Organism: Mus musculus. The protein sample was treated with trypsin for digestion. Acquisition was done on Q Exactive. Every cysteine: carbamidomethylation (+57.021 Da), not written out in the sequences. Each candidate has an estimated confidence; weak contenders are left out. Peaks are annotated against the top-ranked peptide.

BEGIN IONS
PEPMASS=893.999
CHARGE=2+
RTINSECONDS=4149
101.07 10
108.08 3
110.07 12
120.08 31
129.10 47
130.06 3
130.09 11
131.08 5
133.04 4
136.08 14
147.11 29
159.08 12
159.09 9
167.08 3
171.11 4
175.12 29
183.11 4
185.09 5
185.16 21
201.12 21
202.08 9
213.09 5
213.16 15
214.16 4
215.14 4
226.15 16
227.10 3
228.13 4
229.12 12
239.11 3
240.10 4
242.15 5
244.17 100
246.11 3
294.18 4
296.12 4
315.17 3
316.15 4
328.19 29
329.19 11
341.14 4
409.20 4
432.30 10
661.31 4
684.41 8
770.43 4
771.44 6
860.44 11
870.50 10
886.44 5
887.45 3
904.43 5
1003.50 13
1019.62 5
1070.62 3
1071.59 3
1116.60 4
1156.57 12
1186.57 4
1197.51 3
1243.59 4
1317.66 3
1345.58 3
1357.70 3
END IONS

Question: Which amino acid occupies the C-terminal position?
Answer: Lysine, K.

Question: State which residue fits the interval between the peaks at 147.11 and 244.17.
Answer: The distance between the peaks is 97.06, which fits the residue mass of proline (P), 97.05.

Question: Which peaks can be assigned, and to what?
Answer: 147.11 is y1 +K | 244.17 is y2 +P | 771.44 is y14++ | 159.08 is b2 +SA | 246.11 is b3 +S | 661.31 is b7 | 904.43 is b9 +KD | 1003.50 is b10 +V | 1116.60 is b11 +L | 1317.66 is b13 +SN | 129.10 is y1-H2O | 130.09 is y1-NH3 | 226.15 is y2-H2O | 131.08 is a2 | 315.17 is LSN internal | 328.19 is DVL internal

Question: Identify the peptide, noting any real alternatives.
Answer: SASSTNLKDVLSNLIPK
Conf.: very high

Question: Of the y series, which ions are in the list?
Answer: y1, y2 and y14.

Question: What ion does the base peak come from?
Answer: At m/z 244.17 the ion is y2, which denotes the last 2 residues (PK), charge 1+.